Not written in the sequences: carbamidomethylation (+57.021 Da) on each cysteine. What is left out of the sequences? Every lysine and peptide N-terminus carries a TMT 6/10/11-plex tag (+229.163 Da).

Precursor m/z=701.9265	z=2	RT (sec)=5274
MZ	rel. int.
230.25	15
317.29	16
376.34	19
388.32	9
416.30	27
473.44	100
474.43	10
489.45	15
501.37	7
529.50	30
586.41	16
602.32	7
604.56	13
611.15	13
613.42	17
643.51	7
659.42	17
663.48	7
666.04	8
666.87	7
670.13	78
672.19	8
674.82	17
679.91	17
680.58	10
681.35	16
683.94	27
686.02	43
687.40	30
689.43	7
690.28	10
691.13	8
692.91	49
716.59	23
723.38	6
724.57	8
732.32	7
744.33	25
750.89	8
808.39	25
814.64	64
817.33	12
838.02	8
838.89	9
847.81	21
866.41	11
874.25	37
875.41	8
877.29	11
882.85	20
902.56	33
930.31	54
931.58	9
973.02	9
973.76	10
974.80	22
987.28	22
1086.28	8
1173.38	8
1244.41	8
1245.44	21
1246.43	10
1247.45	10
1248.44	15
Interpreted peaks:
317.29: b1
376.34: y1
388.32: a2
416.30: b2
473.44: y2
474.43: y2+i
501.37: a3
529.50: b3
586.41: b4
659.42: y3
687.40: b5
692.91: p-H2O²⁺
716.59: y4
744.33: b6
817.33: y5
874.25: y6
875.41: y6+i
930.31: b7
First choice: SVLGTGWPK (confident)
Modifications: only the fixed ones; Molecular formula: C60[13C]8H109N13[15N]2O16; Precursor mass error: -0.1 ppm; Bonds covered: 8 of 8; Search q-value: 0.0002; Measured neutral mass: 1401.838 Da; Residues whose order the peaks leave open: none

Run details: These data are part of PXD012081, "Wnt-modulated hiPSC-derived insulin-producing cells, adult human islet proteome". Species of origin: Homo sapiens. Sample details: run type: fraction series; material: hiPSC-derived pancreatic endocrine cells and adult pancreatic islets (mixed in TMT pool); extract: basic pH reversed-phase peptide fraction. Enzyme used for proteolysis: trypsin. Acquisition: CID on Orbitrap Fusion. Fragment masses are of low resolution, good to about 0.5 m/z.